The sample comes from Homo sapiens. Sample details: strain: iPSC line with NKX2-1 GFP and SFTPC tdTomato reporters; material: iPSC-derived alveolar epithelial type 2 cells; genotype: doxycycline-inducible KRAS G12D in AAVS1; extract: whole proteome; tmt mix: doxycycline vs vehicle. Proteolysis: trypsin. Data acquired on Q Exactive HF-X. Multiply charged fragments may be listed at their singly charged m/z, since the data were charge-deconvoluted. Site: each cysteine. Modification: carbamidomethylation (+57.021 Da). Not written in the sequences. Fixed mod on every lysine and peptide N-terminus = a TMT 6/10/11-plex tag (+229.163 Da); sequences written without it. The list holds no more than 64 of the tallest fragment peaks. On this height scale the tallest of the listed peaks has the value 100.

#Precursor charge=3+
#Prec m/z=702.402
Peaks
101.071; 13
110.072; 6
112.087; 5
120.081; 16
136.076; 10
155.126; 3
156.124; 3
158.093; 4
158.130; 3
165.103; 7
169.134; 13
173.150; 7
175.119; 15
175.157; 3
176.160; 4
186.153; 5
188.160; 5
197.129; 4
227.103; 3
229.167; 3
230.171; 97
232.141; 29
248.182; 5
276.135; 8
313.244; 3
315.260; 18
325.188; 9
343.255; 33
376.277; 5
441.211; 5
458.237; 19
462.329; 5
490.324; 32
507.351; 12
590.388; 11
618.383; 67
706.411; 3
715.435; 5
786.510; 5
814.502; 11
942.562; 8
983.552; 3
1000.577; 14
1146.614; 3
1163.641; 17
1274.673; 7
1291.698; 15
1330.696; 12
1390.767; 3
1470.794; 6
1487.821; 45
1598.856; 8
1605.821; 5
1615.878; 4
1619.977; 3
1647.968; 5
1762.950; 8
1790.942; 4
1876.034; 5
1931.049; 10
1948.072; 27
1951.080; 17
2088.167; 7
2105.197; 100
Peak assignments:
175.119: y1 +R
232.141: y2 +G
458.237: y4 +PE
1000.577: y7 +GQK
1163.641: y8 +Y
1291.698: y9 +Q
1390.767: y10 +V
1487.821: y11 +P
1615.878: y12 +Q
1762.950: y13 +F
343.255: b1 +L
490.324: b2 +F
618.383: b3 +Q
715.435: b4 +P
814.502: b5 +V
942.562: b6 +Q
1647.968: b10
158.093: y1-NH3
441.211: y4-NH3
983.552: y7-NH3
1146.614: y8-NH3
1274.673: y9-NH3
1470.794: y11-NH3
1598.856: y12-NH3
315.260: a1
462.329: a2
590.388: a3
786.510: a5
1619.977: a10
2105.197: parent
169.134: internal PV-CO
197.129: internal PV
227.103: internal PE
276.135: internal FQ
325.188: internal QPV
706.411: internal YGQK
101.071: imm Q
112.087: imm R-NH3
120.081: imm F
136.076: imm Y
230.171: cleaved tag
Leading candidate: LFQPVQYGQKPEGR
Assignment confidence: 99%
Modified residues: only the fixed ones
Theoretical neutral mass: 2104.1835 Da
Explained intensity: 81%
Stretches of unproven order: G8-K10, P11-E12